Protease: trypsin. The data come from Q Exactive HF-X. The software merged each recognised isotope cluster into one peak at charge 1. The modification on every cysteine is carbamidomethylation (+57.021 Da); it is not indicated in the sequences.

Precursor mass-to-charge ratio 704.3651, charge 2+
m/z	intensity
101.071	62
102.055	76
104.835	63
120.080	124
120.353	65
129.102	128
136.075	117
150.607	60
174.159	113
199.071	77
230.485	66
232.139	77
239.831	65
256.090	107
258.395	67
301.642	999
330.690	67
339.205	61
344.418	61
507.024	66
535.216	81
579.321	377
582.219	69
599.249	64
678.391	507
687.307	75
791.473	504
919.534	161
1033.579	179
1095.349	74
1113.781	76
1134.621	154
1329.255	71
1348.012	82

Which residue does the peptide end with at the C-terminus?
Arginine (R).

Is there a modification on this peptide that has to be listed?
No, none.

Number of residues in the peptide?
Its length is 13 residues.

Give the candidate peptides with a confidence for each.
GSETNQIVSLFGR
Probability correct: 0.99

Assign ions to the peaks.
232.139 (y2), 579.321 (y5), 678.391 (y6), 791.473 (y7), 919.534 (y8), 1033.579 (y9), 1134.621 (y10), 330.690 (y6-H2O(2+)), 256.090 (b3-H2O), 101.071 (immonium Q), 102.055 (immonium E), 120.080 (immonium F)

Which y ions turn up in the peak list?
y2, y5, y6, y7, y8, y9 and y10.

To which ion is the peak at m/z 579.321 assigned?
The peak at m/z 579.321 comes from y5, that is, the last 5 residues (SLFGR), charge 1+.

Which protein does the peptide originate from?
MGC84695 protein (ptgds.S, Q6DKB2), residues 133 to 145; it is shared, with other genes numbering 2.

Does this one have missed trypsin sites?
The peptide contains none.